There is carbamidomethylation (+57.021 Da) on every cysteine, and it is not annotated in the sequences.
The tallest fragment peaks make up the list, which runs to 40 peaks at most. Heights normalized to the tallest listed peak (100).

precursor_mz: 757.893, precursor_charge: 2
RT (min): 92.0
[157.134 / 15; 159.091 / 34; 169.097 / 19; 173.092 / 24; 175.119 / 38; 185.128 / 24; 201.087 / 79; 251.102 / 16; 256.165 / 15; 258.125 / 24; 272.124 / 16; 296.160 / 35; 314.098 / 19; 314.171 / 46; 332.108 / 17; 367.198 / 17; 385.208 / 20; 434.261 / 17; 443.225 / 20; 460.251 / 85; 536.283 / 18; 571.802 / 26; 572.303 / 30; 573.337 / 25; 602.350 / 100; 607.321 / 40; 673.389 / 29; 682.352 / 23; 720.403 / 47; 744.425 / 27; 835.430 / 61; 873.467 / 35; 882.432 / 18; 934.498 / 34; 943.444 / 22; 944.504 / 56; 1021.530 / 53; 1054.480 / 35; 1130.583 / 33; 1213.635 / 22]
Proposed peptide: EALAWAEAAPASLSK
Probability: 0.99
Elemental formula: C68H107N17O22 | Calculated monoisotopic mass: 1513.7777 Da | Share of listed intensity explained: 51% | From protein: UvrABC system protein A (uvrA, Q5LRB1) | Residues: 461-475 | Organism: Ruegeria pomeroyi | Observed mass: 1513.771 Da | Residues the ladder does not order: E1-A2, P10-A11, S12-K15
Annotated peaks: [(157.13, "int AL-CO"), (159.09, "Imm-W"), (169.10, "int AP"), (173.09, "a2"), (185.13, "int AL"), (201.09, "b2"), (256.17, "int ALA"), (258.13, "int AW"), (272.12, "int AEA"), (296.16, "b3-H2O"), (314.17, "b3"), (367.20, "b4-H2O"), (385.21, "b4"), (434.26, "y4"), (602.35, "y6"), (673.39, "y7"), (744.43, "y8"), (873.47, "y9"), (944.50, "y10"), (1130.58, "y11")]

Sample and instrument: The study covers Alteromonas macleodii and Ruegeria pomeroyi DSS-3. Experimental condition: strain: DSS-3; material: cells; medium: glucose + acetate. The protein sample was treated with trypsin for digestion. Mass spectrometer: Orbitrap Fusion.